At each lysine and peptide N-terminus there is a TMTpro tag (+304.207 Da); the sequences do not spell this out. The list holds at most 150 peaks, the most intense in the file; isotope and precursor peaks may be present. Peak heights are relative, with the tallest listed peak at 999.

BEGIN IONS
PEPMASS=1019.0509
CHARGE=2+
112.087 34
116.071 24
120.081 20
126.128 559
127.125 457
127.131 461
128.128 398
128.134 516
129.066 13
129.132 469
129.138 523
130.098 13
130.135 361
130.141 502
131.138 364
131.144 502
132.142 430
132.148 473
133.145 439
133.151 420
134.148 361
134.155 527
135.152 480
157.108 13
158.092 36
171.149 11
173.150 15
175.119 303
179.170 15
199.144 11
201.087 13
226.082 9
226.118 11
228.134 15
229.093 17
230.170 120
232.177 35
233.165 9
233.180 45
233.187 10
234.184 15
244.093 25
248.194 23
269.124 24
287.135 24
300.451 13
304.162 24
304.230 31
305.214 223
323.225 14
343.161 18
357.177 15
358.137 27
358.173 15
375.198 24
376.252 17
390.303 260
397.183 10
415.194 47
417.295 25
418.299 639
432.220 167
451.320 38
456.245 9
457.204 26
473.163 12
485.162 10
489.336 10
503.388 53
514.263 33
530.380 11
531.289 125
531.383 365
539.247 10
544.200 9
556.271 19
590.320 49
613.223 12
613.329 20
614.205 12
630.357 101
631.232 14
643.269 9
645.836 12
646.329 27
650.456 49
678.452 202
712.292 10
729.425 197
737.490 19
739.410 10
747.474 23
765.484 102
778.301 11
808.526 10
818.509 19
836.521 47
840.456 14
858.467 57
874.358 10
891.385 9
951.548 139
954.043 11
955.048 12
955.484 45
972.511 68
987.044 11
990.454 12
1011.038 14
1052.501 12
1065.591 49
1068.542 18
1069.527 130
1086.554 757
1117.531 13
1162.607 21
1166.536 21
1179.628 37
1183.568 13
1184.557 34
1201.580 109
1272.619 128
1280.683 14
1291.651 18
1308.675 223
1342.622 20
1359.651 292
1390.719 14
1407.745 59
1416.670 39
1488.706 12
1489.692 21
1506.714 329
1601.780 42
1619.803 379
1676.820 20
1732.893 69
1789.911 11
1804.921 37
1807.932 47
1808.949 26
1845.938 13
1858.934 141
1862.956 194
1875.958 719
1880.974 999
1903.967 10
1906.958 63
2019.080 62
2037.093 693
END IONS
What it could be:
* LLFSADNNEVVVGAER (confidence 99%)
Calculated monoisotopic mass: 2036.0863 Da; Precursor error: +0.5 ppm; Matched intensity: 82%; Bond coverage: 15 of 15; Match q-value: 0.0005; Source protein: Delta-sarcoglycan (SGCD, Q92629); Location: 147-162; Species: Homo sapiens; Observed mass: 2036.087 Da
Peaks accounted for: imm R-NH3 112.09, imm F 120.08, tag reporter 126.13, tag reporter 127.13, tag reporter 127.13, tag reporter 128.13, tag reporter 128.13, int GA 129.07, tag reporter 129.13, tag reporter 129.14, tag reporter 130.14, tag reporter 130.14, tag reporter 131.14, tag reporter 131.14, tag reporter 132.14, tag reporter 132.15, tag reporter 133.15, tag reporter 133.15, tag reporter 134.15, tag reporter 134.16, tag reporter 135.15, y1-H2O 157.11, y1-NH3 158.09, int VV-CO 171.15, y1 175.12, int VV 199.14, int AE 201.09, int NE-H2O 226.08, int VGA 228.13, int NN 229.09, int NE 244.09, y2-NH3 287.14, y2 304.16, cleaved tag 305.21, int NEV 343.16, int VGAE 357.18, int NNE 358.14, y3-NH3 358.17, y3 375.20, a1 390.30, y4-NH3 415.19, b1 418.30, y4 432.22, int NNEV 457.20, int DNNE 473.16, a2 503.39, y5-NH3 514.26, y5 531.29, b2 531.38, y6-NH3 613.33, y6 630.36, a3 650.46, b3 678.45, y7 729.43, a4 737.49, b4-H2O 747.47, b4 765.48, a5 808.53, b5-H2O 818.51, b5 836.52, y8-H2O 840.46, y8 858.47, b6 951.55, y9-NH3 955.48, y9 972.51, b7 1065.59, y10-H2O 1068.54, y10-NH3 1069.53, y10 1086.55, b8-NH3 1162.61, b8 1179.63, y11-H2O 1183.57, y11-NH3 1184.56, y11 1201.58, y12 1272.62, a9 1280.68, b9-NH3 1291.65, b9 1308.68, y13-NH3 1342.62, y13 1359.65, b10-NH3 1390.72, b10 1407.75, y14-H2O 1488.71, y14-NH3 1489.69, y14 1506.71, y15-H2O 1601.78, y15 1619.80, precursor 2037.09

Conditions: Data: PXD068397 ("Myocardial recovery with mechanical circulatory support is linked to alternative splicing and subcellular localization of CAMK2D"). The sample comes from Homo sapiens. Protease: trypsin. The data come from Q Exactive HF-X. Note that fragments of known charge are reported as if singly charged.